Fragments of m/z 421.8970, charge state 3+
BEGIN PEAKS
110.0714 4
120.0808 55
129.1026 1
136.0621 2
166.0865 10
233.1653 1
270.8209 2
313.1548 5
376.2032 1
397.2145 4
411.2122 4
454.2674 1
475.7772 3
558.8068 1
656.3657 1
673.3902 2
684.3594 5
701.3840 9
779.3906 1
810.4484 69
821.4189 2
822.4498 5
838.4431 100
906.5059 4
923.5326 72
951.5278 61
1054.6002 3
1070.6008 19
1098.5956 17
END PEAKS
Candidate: RYRPQHIFF (99%)
PTMs: none | Elemental formula: C61H86N18O12 | Precursor mass error: +1.5 ppm | Intensity explained: 94% | Bonds covered: 4 of 8 | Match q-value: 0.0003 | Protein: Transmembrane ascorbate-dependent reductase CYB561 (CYB561, P49447) | Taxon: Homo sapiens | Precursor neutral mass: 1262.669 Da
Peak labels:
BEGIN PEAKS
110.0714 4 immonium H
120.0808 55 immonium F
129.1026 1 unassigned
136.0621 2 unassigned
166.0865 10 y(1)
233.1653 1 unassigned
270.8209 2 unassigned
313.1548 5 y(2)
376.2032 1 unassigned
397.2145 4 unassigned
411.2122 4 b(6)-NH3 2+
454.2674 1 unassigned
475.7772 3 unassigned
558.8068 1 unassigned
656.3657 1 unassigned
673.3902 2 a(5)
684.3594 5 b(5)-NH3
701.3840 9 b(5)
779.3906 1 unassigned
810.4484 69 a(6)
821.4189 2 b(6)-NH3
822.4498 5 unassigned
838.4431 100 b(6)
906.5059 4 unassigned
923.5326 72 a(7)
951.5278 61 b(7)
1054.6002 3 unassigned
1070.6008 19 a(8)
1098.5956 17 b(8)
END PEAKS

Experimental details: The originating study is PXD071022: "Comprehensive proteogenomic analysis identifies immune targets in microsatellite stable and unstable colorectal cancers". Species of origin: Homo sapiens. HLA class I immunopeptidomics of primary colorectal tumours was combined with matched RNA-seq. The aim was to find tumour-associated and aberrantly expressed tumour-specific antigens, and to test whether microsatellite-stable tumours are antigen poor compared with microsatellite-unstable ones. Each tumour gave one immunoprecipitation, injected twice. Sample conditions: material: primary tumor tissue (large intestine); clinical group: colorectal adenocarcinoma; extract: HLA class I peptides (W6/32 immunoprecipitation). The spectra come from peptides that were not subjected to protease digestion. What were the spectra measured on? Orbitrap Ascend.